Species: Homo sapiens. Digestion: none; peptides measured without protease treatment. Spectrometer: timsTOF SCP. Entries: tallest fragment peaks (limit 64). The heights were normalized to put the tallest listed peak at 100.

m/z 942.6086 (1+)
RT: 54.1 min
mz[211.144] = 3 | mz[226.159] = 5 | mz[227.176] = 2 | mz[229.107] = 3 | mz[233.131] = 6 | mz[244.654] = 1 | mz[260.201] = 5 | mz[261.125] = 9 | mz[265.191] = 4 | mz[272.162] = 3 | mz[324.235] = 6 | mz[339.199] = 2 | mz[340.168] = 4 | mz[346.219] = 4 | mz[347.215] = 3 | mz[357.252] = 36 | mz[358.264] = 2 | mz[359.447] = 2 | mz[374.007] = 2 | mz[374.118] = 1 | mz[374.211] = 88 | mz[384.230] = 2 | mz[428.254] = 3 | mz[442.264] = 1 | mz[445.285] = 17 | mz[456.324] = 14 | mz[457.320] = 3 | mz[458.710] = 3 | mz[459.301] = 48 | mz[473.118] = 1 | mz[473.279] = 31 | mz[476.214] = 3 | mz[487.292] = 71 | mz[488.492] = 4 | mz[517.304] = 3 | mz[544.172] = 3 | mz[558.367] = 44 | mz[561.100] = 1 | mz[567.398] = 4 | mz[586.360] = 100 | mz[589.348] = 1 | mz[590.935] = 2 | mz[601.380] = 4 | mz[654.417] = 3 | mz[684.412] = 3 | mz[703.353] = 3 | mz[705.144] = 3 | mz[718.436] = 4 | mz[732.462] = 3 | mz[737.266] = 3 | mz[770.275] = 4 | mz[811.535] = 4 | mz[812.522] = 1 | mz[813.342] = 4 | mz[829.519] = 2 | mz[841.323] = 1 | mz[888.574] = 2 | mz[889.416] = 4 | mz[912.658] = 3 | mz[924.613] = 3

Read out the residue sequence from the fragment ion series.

The precursor appears at m/z 942.6086 with charge 1+; its neutral mass is 941.601 Da.

For the y series, read from the C-terminus and start from water plus a proton (19.018):
y2 260.201: +241.183 = maybe K + L/I; order not shown
y3 357.252: +97.051 = P
y4 456.324: +99.072 = V
y6 732.462: +276.138 = maybe L/I + Y; order not shown
y7 829.519: +97.057 = P
MH+ exceeds the last y ion by 113.09, corresponding to L/I

b series | from N-terminus | start H+ (1.007):
b2 211.144: +210.137 = maybe L/I + P; order not shown
b3 374.211: +163.067 = Y
b4 487.292: +113.081 = L/I
b5 586.360: +99.068 = V
From the final b ion to the whole peptide (MH+ minus water): 338.24 = a gap that this step does not resolve

Reading, N- to C-terminus: LPYLVP<241.183> (unresolved stretches are given as masses). Leu and Ile weigh the same, so both are written L.

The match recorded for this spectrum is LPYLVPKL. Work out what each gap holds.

KL accounts for the 241.183 gap (calc. 241.179).
Its calculated mass is 941.595 Da, and the precursor gives 941.601.

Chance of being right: 99%
Peak annotations:
b2: 211.144
int PK: 226.159
int PY-CO: 233.131
y2: 260.201
int PY: 261.125
a3: 346.219
y3: 357.252
b3: 374.211
y4: 456.324
y4 M+1: 457.320
a4: 459.301
int PYLV: 473.279
b4: 487.292
a5: 558.367
b5: 586.360
y6: 732.462
b7: 811.535
y7: 829.519
parent-H2O: 924.613